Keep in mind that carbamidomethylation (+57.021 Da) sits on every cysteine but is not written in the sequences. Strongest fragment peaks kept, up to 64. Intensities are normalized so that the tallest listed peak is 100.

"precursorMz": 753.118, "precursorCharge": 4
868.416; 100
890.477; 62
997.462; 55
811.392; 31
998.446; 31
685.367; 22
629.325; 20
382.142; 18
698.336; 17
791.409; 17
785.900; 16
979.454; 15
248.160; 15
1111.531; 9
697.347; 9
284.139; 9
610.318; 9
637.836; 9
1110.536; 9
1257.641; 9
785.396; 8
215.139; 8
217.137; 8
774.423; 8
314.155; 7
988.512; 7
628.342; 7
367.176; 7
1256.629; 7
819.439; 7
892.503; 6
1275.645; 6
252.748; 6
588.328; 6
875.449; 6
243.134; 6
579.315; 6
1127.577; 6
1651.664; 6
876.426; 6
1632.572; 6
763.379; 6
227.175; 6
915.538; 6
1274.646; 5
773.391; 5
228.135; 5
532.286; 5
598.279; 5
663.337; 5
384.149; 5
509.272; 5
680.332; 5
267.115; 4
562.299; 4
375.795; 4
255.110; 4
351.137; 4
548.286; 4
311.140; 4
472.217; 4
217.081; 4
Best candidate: VPLFGFTGAPWTLMSYMIEGGGSTNFTK
Posterior probability: 90%
Formula: C140H205N31O39S2 | Intensity explained: 56% | Order not shown by the fragments: V1-G8, P10-T12, L13-M17, N25-F26, T27-K28
Fragment matches:
868.416; 100 (y9)
890.477; 62 (b9)
997.462; 55 (y10)
811.392; 31 (y8)
998.446; 31 (?)
685.367; 22 (?)
629.325; 20 (?)
382.142; 18 (internal MSY)
698.336; 17 (?)
791.409; 17 (?)
785.900; 16 (?)
979.454; 15 (y10-H2O)
248.160; 15 (y2)
1111.531; 9 (y11 isotope)
697.347; 9 (y6)
284.139; 9 (internal PW)
610.318; 9 (y5)
637.836; 9 (?)
1110.536; 9 (y11)
1257.641; 9 (b12-H2O isotope)
785.396; 8 (?)
215.139; 8 (internal TL)
217.137; 8 (?)
774.423; 8 (?)
314.155; 7 (?)
988.512; 7 (?)
628.342; 7 (?)
367.176; 7 (?)
1256.629; 7 (b12-H2O)
819.439; 7 (b8)
892.503; 6 (?)
1275.645; 6 (b12 isotope)
252.748; 6 (?)
588.328; 6 (?)
875.449; 6 (?)
243.134; 6 (internal IE)
579.315; 6 (?)
1127.577; 6 (?)
1651.664; 6 (?)
876.426; 6 (?)
1632.572; 6 (?)
763.379; 6 (?)
227.175; 6 (?)
915.538; 6 (?)
1274.646; 5 (b12)
773.391; 5 (?)
228.135; 5 (?)
532.286; 5 (?)
598.279; 5 (?)
663.337; 5 (?)
384.149; 5 (?)
509.272; 5 (y4)
680.332; 5 (y6-NH3)
267.115; 4 (?)
562.299; 4 (internal PLFGF)
375.795; 4 (?)
255.110; 4 (?)
351.137; 4 (?)
548.286; 4 (?)
311.140; 4 (?)
472.217; 4 (?)
217.081; 4 (?)

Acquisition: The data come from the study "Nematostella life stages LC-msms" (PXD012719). Taxonomy: Nematostella vectensis. Protease for the digest: trypsin. The peptide ions were fragmented by HCD; the mass spectrometer was Q Exactive.